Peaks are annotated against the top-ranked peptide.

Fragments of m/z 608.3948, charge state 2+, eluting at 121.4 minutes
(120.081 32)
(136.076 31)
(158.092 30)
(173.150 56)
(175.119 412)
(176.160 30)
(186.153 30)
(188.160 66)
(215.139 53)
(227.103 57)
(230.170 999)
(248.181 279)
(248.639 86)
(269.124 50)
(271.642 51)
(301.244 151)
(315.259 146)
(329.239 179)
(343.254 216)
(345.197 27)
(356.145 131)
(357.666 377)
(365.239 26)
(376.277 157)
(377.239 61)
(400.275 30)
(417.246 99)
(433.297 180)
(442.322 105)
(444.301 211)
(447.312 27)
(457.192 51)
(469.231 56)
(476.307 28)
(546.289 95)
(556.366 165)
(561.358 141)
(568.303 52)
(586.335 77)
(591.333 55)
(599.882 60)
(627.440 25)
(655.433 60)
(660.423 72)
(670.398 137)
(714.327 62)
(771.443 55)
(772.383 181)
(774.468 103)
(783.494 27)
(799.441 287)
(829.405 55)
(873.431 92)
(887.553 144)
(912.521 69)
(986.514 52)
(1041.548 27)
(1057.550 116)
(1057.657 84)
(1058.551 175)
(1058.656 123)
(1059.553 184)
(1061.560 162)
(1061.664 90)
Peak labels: whole tag = 230.17 | a_1 = 301.24 | b_1 = 329.24 | y_1 = 376.28 | y_2 = 433.30 | b_2 = 442.32 | b_3 = 556.37 | y_3 = 561.36 | p-NH3++ = 599.88 | a_4 = 627.44 | b_4 = 655.43 | y_4 = 660.42 | y_5 = 774.47 | b_5 = 783.49 | y_6 = 887.55
Best match: (tmt)-VLNVQGK(tmt) (confidence 95%)
Modifications: a TMT 6/10/11-plex tag on the N-terminus and a TMT 6/10/11-plex tag on K7 | Explained intensity: 34% | Taxon: Homo sapiens
Probable second peptide in the scan: (tmt)-LTPEELER (2+, m/z 608.34): y_1 = 175.12 | y_3 = 417.25 | b_2 = 444.30 | y_4 = 546.29 | b_4 = 670.40 | y_6 = 772.38 | b_5 = 799.44 | y_7 = 873.43 | b_6 = 912.52

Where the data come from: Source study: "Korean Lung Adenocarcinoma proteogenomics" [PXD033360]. The biological material was derived from Homo sapiens. Conditions of this sample: material: lung tissue; clinical group: never-smoker lung adenocarcinoma without EGFR or ALK alteration; extract: tryptic peptides, high-pH reversed-phase fraction, global proteome; fraction: 21. enzyme=trypsin. The mass spectrometer used was Q Exactive, with HCD as the fragmentation method.